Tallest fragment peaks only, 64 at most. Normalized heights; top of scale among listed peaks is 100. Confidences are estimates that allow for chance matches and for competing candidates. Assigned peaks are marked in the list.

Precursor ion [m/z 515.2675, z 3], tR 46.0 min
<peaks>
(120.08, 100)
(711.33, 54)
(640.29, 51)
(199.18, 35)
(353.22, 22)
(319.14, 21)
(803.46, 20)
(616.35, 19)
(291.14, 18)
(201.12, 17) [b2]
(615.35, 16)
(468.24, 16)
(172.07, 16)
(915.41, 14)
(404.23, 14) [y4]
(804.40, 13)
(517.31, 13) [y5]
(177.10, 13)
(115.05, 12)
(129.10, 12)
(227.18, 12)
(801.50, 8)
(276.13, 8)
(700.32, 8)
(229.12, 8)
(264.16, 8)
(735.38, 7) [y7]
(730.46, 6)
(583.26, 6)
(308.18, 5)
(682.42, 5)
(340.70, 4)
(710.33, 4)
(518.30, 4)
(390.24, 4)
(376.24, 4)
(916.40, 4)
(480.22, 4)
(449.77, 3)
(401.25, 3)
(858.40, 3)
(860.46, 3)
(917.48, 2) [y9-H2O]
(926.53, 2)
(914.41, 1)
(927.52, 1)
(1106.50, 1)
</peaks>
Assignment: SLHSSPSLSMISAAR
Assignment confidence: high, 90%
Alternatives: -
Molecular formula: C64H110N20O22S
Source protein: Transcriptional activator GLI3 (Gli3, Q61602)
Position in protein: 206-220
Taxon: Mus musculus
Neutral mass: 1542.781 Da
Order not shown by the fragments: S1-L2, H3-L8, S9-M10, S12-R15

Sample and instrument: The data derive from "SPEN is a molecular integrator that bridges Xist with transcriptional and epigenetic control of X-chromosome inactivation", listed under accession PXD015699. The sample is from Mus musculus. Recorded for this sample: material: nuclear extract; extract: GFP-trap immunoprecipitate. enzyme=trypsin. The fragmentation method was HCD, and the measurements were made on Q Exactive HF-X.